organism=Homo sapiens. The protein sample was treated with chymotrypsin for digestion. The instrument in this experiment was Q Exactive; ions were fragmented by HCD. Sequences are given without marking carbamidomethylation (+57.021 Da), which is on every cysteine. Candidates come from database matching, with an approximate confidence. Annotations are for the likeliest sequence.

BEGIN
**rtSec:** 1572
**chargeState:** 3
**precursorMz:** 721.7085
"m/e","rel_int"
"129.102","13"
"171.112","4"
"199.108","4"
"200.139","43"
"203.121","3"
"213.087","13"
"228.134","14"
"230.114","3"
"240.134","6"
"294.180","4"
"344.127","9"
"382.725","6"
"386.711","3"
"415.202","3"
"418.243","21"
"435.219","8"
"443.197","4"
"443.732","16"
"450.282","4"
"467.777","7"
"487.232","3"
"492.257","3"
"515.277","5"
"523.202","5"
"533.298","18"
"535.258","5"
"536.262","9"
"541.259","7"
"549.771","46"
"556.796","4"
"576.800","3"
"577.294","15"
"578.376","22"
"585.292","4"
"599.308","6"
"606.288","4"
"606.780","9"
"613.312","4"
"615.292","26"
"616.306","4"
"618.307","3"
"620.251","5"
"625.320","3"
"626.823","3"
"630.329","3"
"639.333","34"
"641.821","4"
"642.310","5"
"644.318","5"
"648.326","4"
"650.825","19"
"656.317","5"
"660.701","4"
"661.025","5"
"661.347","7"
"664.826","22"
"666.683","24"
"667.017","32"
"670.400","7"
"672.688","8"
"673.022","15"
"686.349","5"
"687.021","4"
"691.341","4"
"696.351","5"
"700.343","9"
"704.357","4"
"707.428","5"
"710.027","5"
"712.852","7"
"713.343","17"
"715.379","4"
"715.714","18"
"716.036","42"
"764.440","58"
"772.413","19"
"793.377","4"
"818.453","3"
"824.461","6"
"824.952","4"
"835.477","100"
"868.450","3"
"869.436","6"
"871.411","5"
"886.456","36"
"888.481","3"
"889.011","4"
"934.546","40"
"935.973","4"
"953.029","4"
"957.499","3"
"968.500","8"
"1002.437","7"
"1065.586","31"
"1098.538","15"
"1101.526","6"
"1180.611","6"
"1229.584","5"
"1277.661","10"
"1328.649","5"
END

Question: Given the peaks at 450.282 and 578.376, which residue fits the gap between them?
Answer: The match is lysine (K): gap 128.094, residue mass 128.095.

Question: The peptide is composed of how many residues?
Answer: Residues: 18.

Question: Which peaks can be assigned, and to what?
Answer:
294.18: y2
450.28: y3
578.38: y4
764.44: y6
382.73: y6++
835.48: y7
418.24: y7++
934.55: y8
467.78: y8++
1065.59: y9
533.30: y9++
1180.61: y10
1277.66: y11
639.33: y11++
696.35: y12++
968.50: y16++
228.13: b2
515.28: b4
644.32: b5
772.41: b6
386.71: b6++
886.46: b7
443.73: b7++
492.26: b8++
1098.54: b9
549.77: b9++
1229.58: b10
615.29: b10++
1328.65: b11
664.83: b11++
700.34: b12++
793.38: b14++
818.45: y7-NH3
630.33: y11-H2O++
868.45: b7-H2O
869.44: b7-NH3
435.22: b7-NH3++
541.26: b9-NH3++
606.29: b10-H2O++
606.78: b10-NH3++
656.32: b11-NH3++
691.34: b12-H2O++
200.14: a2
716.04: parent-NH3+++
171.11: internal VA
213.09: internal PD
344.13: internal PDM
443.20: internal PDMV

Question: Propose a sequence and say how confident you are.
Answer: NIMREKNPDMVAGEKRKF
Match probability: 0.99
Lower-ranked matches: none found

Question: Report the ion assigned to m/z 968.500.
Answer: The peak at m/z 968.500 belongs to y16++, i.e. the last 16 residues (MREKNPDMVAGEKRKF), charge 2+.